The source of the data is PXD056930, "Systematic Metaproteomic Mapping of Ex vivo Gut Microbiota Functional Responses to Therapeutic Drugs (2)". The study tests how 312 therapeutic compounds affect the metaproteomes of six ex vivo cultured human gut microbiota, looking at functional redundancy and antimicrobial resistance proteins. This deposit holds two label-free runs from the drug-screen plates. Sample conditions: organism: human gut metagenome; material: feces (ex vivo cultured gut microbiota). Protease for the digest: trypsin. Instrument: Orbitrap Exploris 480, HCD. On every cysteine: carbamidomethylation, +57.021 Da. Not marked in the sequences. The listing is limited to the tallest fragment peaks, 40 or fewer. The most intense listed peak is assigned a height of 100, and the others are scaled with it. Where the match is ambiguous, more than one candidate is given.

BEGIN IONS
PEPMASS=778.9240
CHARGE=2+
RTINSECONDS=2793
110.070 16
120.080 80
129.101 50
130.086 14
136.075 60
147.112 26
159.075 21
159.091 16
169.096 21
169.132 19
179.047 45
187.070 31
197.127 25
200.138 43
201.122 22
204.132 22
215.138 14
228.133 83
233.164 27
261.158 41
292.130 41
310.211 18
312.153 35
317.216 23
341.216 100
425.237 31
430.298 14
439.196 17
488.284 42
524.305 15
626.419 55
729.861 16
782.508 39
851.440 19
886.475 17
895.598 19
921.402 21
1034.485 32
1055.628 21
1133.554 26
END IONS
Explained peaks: 129.101 y1-H2O | 130.086 y1-NH3 | 147.112 y1 | 159.075 a2 | 187.070 b2 | 204.132 y2 | 310.211 int PVI | 317.216 y3 | 430.298 y4 | 626.419 y6 | 782.508 y8 | 895.598 y9 | 1055.628 y10
Plausible peptides:
  GESDLCIGVPVILGK (uncertain, 50%)
  GESDICIGVPVILGK (uncertain, 50%)
Measured neutral mass: 1555.833 Da